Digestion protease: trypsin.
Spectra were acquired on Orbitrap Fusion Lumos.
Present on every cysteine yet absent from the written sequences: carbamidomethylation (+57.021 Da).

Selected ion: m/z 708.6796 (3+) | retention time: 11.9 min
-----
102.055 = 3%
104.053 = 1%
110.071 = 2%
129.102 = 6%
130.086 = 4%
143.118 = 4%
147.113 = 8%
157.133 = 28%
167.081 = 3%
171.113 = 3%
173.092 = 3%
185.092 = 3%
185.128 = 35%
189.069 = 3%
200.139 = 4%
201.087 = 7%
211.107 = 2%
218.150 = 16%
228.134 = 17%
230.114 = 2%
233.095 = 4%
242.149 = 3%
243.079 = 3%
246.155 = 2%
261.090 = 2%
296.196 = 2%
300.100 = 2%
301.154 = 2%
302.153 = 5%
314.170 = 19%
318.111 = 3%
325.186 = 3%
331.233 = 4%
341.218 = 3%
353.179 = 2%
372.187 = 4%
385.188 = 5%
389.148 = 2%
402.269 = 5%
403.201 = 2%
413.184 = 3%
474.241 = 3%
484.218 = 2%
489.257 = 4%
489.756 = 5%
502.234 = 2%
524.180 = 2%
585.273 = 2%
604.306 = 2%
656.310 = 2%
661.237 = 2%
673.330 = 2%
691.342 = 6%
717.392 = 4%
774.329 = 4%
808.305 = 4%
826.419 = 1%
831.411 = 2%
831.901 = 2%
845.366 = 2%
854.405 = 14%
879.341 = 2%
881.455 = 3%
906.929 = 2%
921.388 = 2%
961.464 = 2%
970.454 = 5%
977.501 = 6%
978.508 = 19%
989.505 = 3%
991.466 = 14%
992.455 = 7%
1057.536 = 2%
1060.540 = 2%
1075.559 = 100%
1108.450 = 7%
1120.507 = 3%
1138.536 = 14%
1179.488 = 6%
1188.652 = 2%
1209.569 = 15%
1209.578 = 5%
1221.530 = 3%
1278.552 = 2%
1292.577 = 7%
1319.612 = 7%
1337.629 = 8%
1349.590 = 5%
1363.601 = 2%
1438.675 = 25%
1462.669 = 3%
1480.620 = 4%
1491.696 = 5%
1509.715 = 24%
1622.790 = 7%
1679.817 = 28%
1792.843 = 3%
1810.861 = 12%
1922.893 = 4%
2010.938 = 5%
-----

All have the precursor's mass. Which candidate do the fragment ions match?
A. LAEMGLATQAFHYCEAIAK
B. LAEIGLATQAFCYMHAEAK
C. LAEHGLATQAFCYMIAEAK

Choose A, LAEMGLATQAFHYCEAIAK.

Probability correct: 99%
Matched peaks:
* 147.113 = y1
* 218.150 = y2
* 331.233 = y3
* 402.269 = y4
* 691.342 = y6
* 854.405 = y7
* 991.466 = y8
* 1138.536 = y9
* 1209.569 = y10
* 1337.629 = y11
* 1438.675 = y12
* 1509.715 = y13
* 1622.790 = y14
* 1679.817 = y15
* 1810.861 = y16
* 970.454 = y17++
* 2010.938 = y18
* 185.128 = b2
* 314.170 = b3
* 502.234 = b5
* 129.102 = y1-H2O
* 130.086 = y1-NH3
* 200.139 = y2-H2O
* 673.330 = y6-H2O
* 1319.612 = y11-H2O
* 1491.696 = y13-H2O
* 831.411 = y15-H2O++
* 831.901 = y15-NH3++
* 1792.843 = y16-H2O
* 484.218 = b5-H2O
* 157.133 = a2
* 143.118 = GL-CO internal
* 171.113 = GL internal
* 173.092 = AT internal
* 189.069 = MG internal
* 201.087 = AE internal
* 230.114 = TQ internal
* 233.095 = EM-CO internal
* 242.149 = GLA internal
* 243.079 = EM-H2O internal
* 261.090 = EM internal
* 300.100 = EMG-H2O internal
* 302.153 = MGL internal
* 318.111 = EMG internal
* 372.187 = ATQA internal
* 389.148 = AEMG internal
* 524.180 = YCEA internal
* 102.055 = immonium E
* 104.053 = immonium M
* 110.071 = immonium H